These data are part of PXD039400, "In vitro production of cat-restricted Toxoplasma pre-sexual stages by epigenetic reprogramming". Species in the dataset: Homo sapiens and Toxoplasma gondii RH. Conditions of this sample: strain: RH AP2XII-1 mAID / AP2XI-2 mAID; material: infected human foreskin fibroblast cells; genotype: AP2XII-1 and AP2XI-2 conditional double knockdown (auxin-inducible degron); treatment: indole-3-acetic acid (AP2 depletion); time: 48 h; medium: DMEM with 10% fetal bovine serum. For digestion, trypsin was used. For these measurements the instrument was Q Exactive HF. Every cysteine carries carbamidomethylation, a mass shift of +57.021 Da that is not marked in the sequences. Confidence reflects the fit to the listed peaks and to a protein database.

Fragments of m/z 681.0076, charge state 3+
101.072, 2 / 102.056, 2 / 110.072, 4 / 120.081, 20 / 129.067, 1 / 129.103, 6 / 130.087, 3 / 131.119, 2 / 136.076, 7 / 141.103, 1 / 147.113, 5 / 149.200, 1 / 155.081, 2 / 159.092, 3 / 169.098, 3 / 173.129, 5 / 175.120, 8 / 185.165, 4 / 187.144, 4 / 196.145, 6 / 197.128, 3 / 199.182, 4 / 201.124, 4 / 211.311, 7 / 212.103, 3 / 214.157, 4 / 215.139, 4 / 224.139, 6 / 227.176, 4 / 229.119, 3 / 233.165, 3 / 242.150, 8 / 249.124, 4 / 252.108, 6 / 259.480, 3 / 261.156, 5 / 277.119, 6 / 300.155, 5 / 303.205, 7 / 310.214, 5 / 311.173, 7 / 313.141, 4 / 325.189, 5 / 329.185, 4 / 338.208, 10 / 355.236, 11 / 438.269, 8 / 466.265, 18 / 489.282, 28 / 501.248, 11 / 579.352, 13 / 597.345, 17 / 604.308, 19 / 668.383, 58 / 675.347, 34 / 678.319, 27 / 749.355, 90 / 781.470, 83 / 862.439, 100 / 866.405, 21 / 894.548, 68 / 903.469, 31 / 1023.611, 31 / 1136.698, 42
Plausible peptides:
1. NHPTLDAIFEEVADWGVK | confident, 99%
Mods: none
Chemical formula: C93H137N23O29
Monoisotopic mass: 2039.9953 Da
Mass error: +2.8 ppm
Bond coverage: 9 of 17
Order not fixed by the main ion series: N1-H2, P3-D6, F9-V12, G16-V17
Explained peaks: 147.113: y1+, 303.205: y3+, 489.282: y4+, 604.308: y5+, 675.347: y6+, 252.108: b2+, 678.319: b6+, 749.355: b7+, 862.439: b8+, 129.103: y1-H2O+, 130.087: y1-NH3+, 187.144: int TL-CO, 197.128: int TL-H2O, 201.124: int LD-CO, 215.139: int TL, 229.119: int LD, 249.124: int FE-CO, 277.119: int FE, 300.155: int LDA, 102.056: E immonium, 110.072: H immonium, 120.081: F immonium, 159.092: W immonium